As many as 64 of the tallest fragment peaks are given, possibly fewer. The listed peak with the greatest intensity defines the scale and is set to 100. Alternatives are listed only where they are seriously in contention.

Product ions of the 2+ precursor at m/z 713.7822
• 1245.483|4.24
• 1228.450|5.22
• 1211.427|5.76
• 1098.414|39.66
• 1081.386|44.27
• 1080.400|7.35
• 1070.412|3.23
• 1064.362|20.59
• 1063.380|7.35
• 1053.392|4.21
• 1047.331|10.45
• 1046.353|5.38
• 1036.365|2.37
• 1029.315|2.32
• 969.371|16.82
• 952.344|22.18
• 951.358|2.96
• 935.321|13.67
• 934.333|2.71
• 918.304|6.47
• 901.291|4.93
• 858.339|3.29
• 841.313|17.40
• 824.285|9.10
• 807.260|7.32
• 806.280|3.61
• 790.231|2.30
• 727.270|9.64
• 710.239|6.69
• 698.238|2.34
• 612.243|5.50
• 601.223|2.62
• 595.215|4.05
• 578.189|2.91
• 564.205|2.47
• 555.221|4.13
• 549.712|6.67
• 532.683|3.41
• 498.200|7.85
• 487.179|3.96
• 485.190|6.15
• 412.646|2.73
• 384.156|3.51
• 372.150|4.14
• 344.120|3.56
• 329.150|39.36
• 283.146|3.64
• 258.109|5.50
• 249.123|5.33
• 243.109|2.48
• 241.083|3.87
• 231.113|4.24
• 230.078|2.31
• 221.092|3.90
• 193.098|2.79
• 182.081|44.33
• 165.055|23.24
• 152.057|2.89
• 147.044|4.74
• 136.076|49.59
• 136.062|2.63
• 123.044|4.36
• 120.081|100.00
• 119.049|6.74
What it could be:
1. YGYNNDNQEFY: secure, 99%
Molecular formula: C64H79N15O23; Calculated mass: 1425.5473 Da; Precursor error: +1.8 ppm; Explained intensity: 70%; Backbone bonds with an ion: 9 of 10; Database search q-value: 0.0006; Neutral mass: 1425.550 Da
Peak annotations:
immonium F	120.081
immonium Y	136.076
y1	182.081
b9-NH3	1081.386
b9	1098.414
y2	329.150
b8-NH3	952.344
b7	841.313
b8	969.371
b6	727.270
b7-NH3	824.285
b4	498.200
b9-H2O	1080.400
b6-NH3	710.239
internal-QE	258.109
b5	612.243
b10-NH3	1228.450
b10	1245.483
internal-NQE	372.150
b5-NH3	595.215
internal-DNQE	487.179
b2	221.092
internal-NND	344.120
b3	384.156
a9	1070.412
b8-H2O	951.358
a2	193.098
internal-NQ	243.109
internal-ND	230.078

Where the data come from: Biological source: Homo sapiens. Experimental condition: material: primary tumor tissue (colon); clinical group: colorectal adenocarcinoma; extract: HLA class I peptides (W6/32 immunoprecipitation). No protease digestion was performed before the peptides were measured. Instrument = Orbitrap Ascend.